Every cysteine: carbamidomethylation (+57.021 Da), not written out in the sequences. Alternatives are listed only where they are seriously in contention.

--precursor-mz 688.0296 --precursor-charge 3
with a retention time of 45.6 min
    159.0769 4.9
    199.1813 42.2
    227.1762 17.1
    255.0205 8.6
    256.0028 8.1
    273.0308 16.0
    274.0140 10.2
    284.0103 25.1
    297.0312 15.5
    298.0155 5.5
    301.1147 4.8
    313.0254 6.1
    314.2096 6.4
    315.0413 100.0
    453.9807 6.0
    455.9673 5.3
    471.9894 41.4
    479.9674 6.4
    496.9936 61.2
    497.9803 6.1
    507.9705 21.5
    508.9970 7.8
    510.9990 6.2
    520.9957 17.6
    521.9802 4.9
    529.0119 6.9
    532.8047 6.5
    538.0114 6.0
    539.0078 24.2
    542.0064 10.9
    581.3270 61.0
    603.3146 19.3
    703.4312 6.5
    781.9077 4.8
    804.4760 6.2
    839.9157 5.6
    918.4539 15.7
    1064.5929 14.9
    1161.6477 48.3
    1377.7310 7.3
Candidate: LLSADGQSEPPYTTWKIR
Confidence: 90%
Modifications: none
Elemental formula: C93H144N24O29
Theoretical neutral mass: 2061.0531 Da
Intensity explained: 35%
Bonds covered: 8 of 17
Protein: Nocturnin (NOCT, Q9UK39)
Residues: 350-367
Observed mass: 2061.067 Da
Residues whose order the peaks leave open: A4-D5, G6-Q7, S8-E9, P11-Y12, T14-R18
Assigned peaks:
    159.0769 4.9 = ?
    199.1813 42.2 = a2
    227.1762 17.1 = b2
    255.0205 8.6 = ?
    256.0028 8.1 = ?
    273.0308 16.0 = ?
    274.0140 10.2 = ?
    284.0103 25.1 = ?
    297.0312 15.5 = ?
    298.0155 5.5 = ?
    301.1147 4.8 = internal DGQ
    313.0254 6.1 = ?
    314.2096 6.4 = b3
    315.0413 100.0 = ?
    453.9807 6.0 = ?
    455.9673 5.3 = ?
    471.9894 41.4 = ?
    479.9674 6.4 = ?
    496.9936 61.2 = ?
    497.9803 6.1 = ?
    507.9705 21.5 = ?
    508.9970 7.8 = ?
    510.9990 6.2 = ?
    520.9957 17.6 = ?
    521.9802 4.9 = ?
    529.0119 6.9 = ?
    532.8047 6.5 = y8²⁺
    538.0114 6.0 = ?
    539.0078 24.2 = ?
    542.0064 10.9 = ?
    581.3270 61.0 = y9²⁺
    603.3146 19.3 = ?
    703.4312 6.5 = y5
    781.9077 4.8 = y13²⁺
    804.4760 6.2 = y6
    839.9157 5.6 = ?
    918.4539 15.7 = y16²⁺
    1064.5929 14.9 = y8
    1161.6477 48.3 = y9
    1377.7310 7.3 = y11

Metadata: The origin of the sample is Homo sapiens. Protein digestion was performed with trypsin. The data were collected using HCD fragmentation.